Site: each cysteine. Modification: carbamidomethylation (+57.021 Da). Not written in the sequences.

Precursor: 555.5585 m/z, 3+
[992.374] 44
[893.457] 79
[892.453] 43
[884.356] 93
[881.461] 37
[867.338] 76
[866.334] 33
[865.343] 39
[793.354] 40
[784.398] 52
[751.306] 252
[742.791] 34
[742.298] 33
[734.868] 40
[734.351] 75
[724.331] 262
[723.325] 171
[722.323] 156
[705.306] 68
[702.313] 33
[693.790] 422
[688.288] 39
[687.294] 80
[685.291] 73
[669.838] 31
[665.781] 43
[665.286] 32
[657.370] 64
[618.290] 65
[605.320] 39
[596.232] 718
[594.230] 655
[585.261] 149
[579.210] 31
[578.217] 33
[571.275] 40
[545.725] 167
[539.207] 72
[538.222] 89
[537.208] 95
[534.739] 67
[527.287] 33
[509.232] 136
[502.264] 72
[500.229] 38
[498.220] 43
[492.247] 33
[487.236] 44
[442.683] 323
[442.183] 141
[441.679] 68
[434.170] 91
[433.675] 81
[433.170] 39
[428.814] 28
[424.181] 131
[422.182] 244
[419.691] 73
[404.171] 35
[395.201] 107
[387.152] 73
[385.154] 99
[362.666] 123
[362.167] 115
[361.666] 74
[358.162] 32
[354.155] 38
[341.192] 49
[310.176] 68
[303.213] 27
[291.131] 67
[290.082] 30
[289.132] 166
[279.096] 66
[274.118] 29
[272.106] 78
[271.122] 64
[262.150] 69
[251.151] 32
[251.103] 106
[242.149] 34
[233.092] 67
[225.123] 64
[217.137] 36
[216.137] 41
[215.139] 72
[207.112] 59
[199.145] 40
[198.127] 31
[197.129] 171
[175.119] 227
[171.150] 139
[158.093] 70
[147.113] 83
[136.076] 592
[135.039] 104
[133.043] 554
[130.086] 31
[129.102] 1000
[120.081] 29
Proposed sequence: YDGCTTEGRDDGYR, 0.99
PTMs: only the fixed ones; Molecular formula: C66H97N21O28S; Theoretical neutral mass: 1663.6533 Da; Mass error: +0.2 ppm; Cleavages seen: 9 of 13; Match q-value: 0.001; Precursor neutral mass: 1663.654 Da
Fragment matches: 175.119 [y1], 395.201 [y3], 419.691 [y7++], 534.739 [y9++], 585.261 [y10++], 665.286 [y11++], 693.790 [y12++], 751.306 [y13++], 279.096 [b2], 578.217 [b10++], 158.093 [y1-NH3], 742.298 [y13-H2O++], 742.791 [y13-NH3++], 251.103 [a2], 133.043 [imm. C(cam)], 136.076 [imm. Y], 665.781 [y11++ 13C]

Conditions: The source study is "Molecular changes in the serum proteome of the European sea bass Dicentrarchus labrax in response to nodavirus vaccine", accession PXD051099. The sample derives from Dicentrarchus labrax. Recorded for this sample: material: blood serum. The digestion used trypsin. Instrument used: Orbitrap Exploris 480.